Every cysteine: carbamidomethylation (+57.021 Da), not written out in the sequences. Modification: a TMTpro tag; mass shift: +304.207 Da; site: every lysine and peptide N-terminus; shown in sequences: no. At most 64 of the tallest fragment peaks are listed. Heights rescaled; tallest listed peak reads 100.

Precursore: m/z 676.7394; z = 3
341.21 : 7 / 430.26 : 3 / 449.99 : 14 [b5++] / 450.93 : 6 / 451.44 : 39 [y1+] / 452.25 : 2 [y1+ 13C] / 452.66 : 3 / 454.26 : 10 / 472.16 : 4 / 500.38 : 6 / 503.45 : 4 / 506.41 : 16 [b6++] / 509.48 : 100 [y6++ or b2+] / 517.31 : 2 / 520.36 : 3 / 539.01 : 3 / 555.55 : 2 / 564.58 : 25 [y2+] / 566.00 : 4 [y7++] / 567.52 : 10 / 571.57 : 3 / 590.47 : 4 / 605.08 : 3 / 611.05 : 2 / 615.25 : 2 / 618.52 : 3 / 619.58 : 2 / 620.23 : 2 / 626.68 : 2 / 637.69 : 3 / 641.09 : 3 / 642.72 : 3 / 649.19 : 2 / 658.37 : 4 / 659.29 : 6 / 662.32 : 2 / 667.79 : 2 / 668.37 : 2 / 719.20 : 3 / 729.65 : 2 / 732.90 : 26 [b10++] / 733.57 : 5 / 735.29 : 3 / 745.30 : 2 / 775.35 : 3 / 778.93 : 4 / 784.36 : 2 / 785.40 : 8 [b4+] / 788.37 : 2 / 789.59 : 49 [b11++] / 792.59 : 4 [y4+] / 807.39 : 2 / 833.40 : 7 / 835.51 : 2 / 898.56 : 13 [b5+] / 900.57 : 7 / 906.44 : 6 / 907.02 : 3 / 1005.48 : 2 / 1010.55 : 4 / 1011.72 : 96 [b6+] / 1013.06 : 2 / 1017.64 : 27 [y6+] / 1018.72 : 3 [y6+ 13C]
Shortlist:
1. GFFELIPQDLIK, 99%
Molecular formula: C85[13C]14H156N16[15N]4O24 | Monoisotopic mass: 2027.1952 Da | Error: +0.6 ppm | Share of listed intensity explained: 71% | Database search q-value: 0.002 | Source protein: E3 ubiquitin-protein ligase NEDD4 (Nedd4, P46935) | Precursor neutral mass: 2027.196 Da | Termini: one end was not made by the enzyme | Order not fixed by the main ion series: G1-E4, P7-Q8, D9-L10

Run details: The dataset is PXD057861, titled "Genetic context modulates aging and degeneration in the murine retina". The sample analysed here came from Mus musculus. Experimental condition: material: retina; mixed conditions: nine mouse strains at 4, 12 and 18 months, both sexes, plus pooled carrier channel. The proteins were cleaved with trypsin. The fragmentation method was CID, and the measurements were made on Orbitrap Eclipse. Low-resolution MS/MS; allow 0.5 m/z on fragment masses.